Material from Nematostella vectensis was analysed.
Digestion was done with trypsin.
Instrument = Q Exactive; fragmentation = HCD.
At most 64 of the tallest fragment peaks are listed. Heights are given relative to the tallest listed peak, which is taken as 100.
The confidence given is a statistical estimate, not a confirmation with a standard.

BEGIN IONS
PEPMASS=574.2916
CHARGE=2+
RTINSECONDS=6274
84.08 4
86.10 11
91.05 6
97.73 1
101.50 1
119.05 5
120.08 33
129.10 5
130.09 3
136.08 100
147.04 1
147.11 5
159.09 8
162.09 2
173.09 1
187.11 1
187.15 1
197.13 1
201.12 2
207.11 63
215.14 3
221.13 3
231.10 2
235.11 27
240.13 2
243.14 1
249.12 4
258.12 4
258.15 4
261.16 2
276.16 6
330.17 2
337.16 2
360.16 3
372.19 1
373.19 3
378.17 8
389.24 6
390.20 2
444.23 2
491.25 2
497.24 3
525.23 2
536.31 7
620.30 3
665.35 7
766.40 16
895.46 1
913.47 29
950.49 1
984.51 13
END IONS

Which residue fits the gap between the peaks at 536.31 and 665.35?
The step is 129.04; glutamate (E) has residue mass 129.04 and matches it.

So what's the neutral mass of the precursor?
Computed: 1146.569 Da. Method: (m/z − 1.00728) × 2.

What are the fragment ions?
147.11 y1, 276.16 y2, 389.24 y3, 536.31 y4, 665.35 y5, 766.40 y6, 913.47 y7, 984.51 y8, 235.11 b2, 129.10 y1-H2O, 130.09 y1-NH3, 258.15 y2-H2O, 895.46 y7-H2O, 207.11 a2, 215.14 int. LE-CO, 221.13 int. FT-CO, 231.10 int. TE, 243.14 int. LE, 249.12 int. FT, 261.16 int. FL, 360.16 int. FTE-H2O, 372.19 int. EFL-H2O, 378.17 int. FTE, 390.20 int. EFL, 491.25 int. TEFL, 525.23 int. FTEF, 84.08 immonium K-NH3, 86.10 immonium L/I, 120.08 immonium F, 136.08 immonium Y

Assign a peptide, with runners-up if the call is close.
YAFTEFLEK
Probability: 99%